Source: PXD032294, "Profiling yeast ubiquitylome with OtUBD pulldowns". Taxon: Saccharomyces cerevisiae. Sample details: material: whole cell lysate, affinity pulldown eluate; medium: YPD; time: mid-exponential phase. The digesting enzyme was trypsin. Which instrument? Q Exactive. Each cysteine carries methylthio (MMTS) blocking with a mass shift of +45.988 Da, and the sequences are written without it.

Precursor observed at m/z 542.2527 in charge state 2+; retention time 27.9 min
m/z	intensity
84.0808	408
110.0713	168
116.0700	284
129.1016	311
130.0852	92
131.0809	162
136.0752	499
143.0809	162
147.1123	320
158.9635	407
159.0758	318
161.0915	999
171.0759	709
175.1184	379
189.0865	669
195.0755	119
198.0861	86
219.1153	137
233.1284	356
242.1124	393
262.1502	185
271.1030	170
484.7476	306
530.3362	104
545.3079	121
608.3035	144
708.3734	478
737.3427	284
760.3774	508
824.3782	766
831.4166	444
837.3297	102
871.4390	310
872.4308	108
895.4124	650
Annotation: 147.1123 (y1) | 608.3035 (y5) | 737.3427 (y6) | 824.3782 (y7) | 895.4124 (y8) | 189.0865 (b2) | 129.1016 (y1-H2O) | 130.0852 (y1-NH3) | 760.3774 (y7-CH4SO) | 831.4166 (y8-CH4SO) | 171.0759 (b2-H2O) | 242.1124 (b3-H2O) | 161.0915 (a2) | 131.0809 (internal SA-CO) | 159.0758 (internal SA) | 84.0808 (Imm-K-NH3)
Suggested sequence: TSASENM(ox)SLK (secure)
Molecular formula: C42H74N12O19S
Calculated monoisotopic mass: 1082.4914 Da
Mass error: -0.5 ppm
Explained intensity: 62%
Bonds covered: 5 of 9
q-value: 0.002
Source protein: Inositol hexakisphosphate and diphosphoinositol-pentakisphosphate kinase (VIP1, Q06685)
Position in protein: 57-66
Order not fixed by the main ion series: T1-S2, N6-L9